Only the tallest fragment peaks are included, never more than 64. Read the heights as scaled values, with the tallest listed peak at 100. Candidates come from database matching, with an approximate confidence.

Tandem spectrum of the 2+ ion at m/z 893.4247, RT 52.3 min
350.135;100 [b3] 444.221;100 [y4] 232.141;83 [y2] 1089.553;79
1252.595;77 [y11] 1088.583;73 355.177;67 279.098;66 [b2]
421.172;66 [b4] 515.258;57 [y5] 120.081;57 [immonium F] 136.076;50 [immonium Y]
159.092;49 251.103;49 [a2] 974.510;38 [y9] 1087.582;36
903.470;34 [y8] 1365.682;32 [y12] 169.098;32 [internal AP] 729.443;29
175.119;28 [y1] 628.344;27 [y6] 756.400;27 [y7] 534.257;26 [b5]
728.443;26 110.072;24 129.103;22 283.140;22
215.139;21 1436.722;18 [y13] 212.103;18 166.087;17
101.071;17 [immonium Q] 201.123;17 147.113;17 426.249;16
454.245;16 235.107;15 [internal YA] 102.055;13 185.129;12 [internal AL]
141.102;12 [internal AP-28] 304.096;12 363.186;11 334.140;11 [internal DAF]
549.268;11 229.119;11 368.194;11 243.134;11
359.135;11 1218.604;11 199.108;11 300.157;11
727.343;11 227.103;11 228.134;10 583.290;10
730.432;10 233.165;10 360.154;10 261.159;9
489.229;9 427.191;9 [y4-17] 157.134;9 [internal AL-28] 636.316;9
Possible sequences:
1) DYAALYDAFQLAPDGR - 0.99
Formula: C81H116N20O26; Calculated mass: 1784.8370 Da; Explained intensity: 58%; Residues the ladder does not order: D1-Y2, Y6-D7, P13-D14

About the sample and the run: Peptides were produced with trypsin as the protease. The measurements were made on Q Exactive.